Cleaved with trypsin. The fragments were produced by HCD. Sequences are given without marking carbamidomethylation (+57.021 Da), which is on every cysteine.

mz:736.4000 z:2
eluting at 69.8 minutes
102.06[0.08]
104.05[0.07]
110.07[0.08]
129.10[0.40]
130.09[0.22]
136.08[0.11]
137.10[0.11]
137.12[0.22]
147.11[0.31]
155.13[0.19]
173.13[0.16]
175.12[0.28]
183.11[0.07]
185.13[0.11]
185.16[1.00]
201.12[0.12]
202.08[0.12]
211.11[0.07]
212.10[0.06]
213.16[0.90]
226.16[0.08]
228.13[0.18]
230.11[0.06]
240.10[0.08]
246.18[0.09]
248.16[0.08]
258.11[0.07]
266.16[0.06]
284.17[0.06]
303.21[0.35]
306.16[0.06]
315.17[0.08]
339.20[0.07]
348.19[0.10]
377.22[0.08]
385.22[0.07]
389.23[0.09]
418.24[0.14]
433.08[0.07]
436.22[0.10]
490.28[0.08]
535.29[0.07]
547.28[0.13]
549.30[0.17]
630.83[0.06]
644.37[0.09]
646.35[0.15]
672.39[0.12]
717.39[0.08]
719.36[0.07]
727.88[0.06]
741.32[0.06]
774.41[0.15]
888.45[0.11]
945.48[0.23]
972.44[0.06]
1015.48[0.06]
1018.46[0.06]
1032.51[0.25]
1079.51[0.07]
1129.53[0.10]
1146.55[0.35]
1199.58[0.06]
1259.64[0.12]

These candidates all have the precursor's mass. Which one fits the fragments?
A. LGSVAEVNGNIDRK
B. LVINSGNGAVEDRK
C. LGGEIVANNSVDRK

The answer is B. Per candidate, the matched b and y ions number 3 for A, 13 for B and 4 for C.

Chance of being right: 99%
Assigned peaks: imm. E = 102.06, y1-H2O = 129.10, y1-NH3 = 130.09, y1 = 147.11, a2 = 185.16, int(NS) = 202.08, b2 = 213.16, int(IN) = 228.13, y2 = 303.21, int(INS) = 315.17, y3 = 418.24, y8-NH3 2+ = 436.22, y4 = 547.28, y5 = 646.35, y6 = 717.39, parent-NH3 2+ = 727.88, y7 = 774.41, y8 = 888.45, y9 = 945.48, y10-NH3 = 1015.48, y10 = 1032.51, y11-NH3 = 1129.53, y11 = 1146.55, y12 = 1259.64